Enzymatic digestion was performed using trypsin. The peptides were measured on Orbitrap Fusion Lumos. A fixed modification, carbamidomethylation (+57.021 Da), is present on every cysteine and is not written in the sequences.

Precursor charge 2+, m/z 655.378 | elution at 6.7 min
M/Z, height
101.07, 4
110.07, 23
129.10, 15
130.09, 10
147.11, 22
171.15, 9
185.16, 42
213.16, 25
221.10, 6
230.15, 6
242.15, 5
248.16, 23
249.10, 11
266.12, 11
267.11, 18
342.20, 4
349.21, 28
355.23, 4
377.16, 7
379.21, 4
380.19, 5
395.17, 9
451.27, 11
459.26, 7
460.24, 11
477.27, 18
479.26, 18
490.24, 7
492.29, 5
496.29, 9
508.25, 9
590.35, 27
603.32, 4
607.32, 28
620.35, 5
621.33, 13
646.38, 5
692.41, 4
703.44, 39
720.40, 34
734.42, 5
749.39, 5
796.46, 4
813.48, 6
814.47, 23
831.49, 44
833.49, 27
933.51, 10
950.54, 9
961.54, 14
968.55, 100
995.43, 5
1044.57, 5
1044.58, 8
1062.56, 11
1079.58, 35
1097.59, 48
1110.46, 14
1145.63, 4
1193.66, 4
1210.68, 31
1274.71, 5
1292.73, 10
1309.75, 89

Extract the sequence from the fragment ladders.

Precursor at m/z 655.378 and 2+, hence neutral mass 1308.741 Da.

y-ion series, C-terminus onward, starting at 19.018 (water plus a proton):
y1 147.11: +128.09 = K
y2 248.16: +101.05 = T
y3 349.21: +101.05 = T
y4 477.27: +128.06 = Q
y5 590.35: +113.08 = L/I
y6 703.44: +113.09 = L/I
y7 831.49: +128.05 = Q
y8 968.55: +137.06 = H
y9 1097.59: +129.04 = E
y10 1210.68: +113.09 = L/I
From the last y ion to the intact peptide (MH+): 99.07 = V

Beginning at a proton (1.007), read the b ions from the N-terminus:
b2 213.16: +212.15 = possibly L/I + V (order not shown)
b3 342.20: +129.04 = E
b4 479.26: +137.06 = H
b5 607.32: +128.06 = Q
b6 720.40: +113.08 = L/I
b7 833.49: +113.09 = L/I
b8 961.54: +128.05 = Q
Step from the final b ion to the whole peptide (MH+ - H2O): 330.20 = residues left unassigned

Matched to VLEHQLLQTTK, 1308.740 Da calc. The mass differences alone cannot distinguish L from I.

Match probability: 99%
What each peak is: 147.11 is y1, 248.16 is y2, 349.21 is y3, 477.27 is y4, 590.35 is y5, 703.44 is y6, 831.49 is y7, 968.55 is y8, 1097.59 is y9, 1210.68 is y10, 213.16 is b2, 342.20 is b3, 479.26 is b4, 607.32 is b5, 720.40 is b6, 833.49 is b7, 961.54 is b8, 129.10 is y1-H2O, 130.09 is y1-NH3, 230.15 is y2-H2O, 459.26 is y4-H2O, 460.24 is y4-NH3, 813.48 is y7-H2O, 814.47 is y7-NH3, 950.54 is y8-H2O, 1079.58 is y9-H2O, 1193.66 is y10-NH3, 1044.58 is b9-H2O, 1145.63 is b10-H2O, 185.16 is a2, 451.27 is a4, 692.41 is a6, 646.38 is precursor-H2O++, 1309.75 is precursor, 242.15 is internal-QL, 249.10 is internal-EH-H2O, 266.12 is internal-HQ, 267.11 is internal-EH, 355.23 is internal-QLL, 377.16 is internal-EHQ-H2O, 379.21 is internal-HQL, 380.19 is internal-LEH, 395.17 is internal-EHQ, 492.29 is internal-HQLL, 508.25 is internal-LEHQ, 101.07 is Q immonium, 110.07 is H immonium